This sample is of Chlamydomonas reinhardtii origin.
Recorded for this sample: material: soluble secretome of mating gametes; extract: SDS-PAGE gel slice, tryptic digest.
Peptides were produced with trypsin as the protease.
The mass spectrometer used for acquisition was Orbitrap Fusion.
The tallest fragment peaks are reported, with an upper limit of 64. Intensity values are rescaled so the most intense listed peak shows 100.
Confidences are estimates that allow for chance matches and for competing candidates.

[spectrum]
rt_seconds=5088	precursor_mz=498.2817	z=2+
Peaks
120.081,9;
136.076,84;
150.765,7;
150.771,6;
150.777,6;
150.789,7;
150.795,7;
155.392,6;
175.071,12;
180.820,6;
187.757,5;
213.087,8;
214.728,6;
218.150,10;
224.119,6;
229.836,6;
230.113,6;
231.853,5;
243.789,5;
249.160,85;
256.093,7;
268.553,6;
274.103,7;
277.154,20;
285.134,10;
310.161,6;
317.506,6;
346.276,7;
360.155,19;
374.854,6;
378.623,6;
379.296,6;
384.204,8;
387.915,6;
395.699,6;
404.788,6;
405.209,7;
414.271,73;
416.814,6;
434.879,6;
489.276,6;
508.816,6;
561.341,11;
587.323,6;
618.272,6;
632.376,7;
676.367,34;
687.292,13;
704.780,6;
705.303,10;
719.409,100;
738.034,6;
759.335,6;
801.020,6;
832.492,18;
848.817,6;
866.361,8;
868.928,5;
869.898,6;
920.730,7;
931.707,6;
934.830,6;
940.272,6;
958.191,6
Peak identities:
414.271,y4
561.341,y5
632.376,y6
719.409,y7
832.492,y8
277.154,b2
249.160,a2
489.276,precursor-H2O²⁺
120.081,immonium F
136.076,immonium Y
Candidates:
  YLSAFPGLK (99%)
Molecular formula: C49H74N10O12
Calculated monoisotopic mass: 994.5488 Da
Mass error: +0.1 ppm
Share of listed intensity explained: 51%
Backbone bonds with an ion: 5 of 8
Source protein: Sulfatase N-terminal domain-containing protein (CHLRE_04g226050v5, A0A2K3DUM3)
Order taken from the database: P6-K9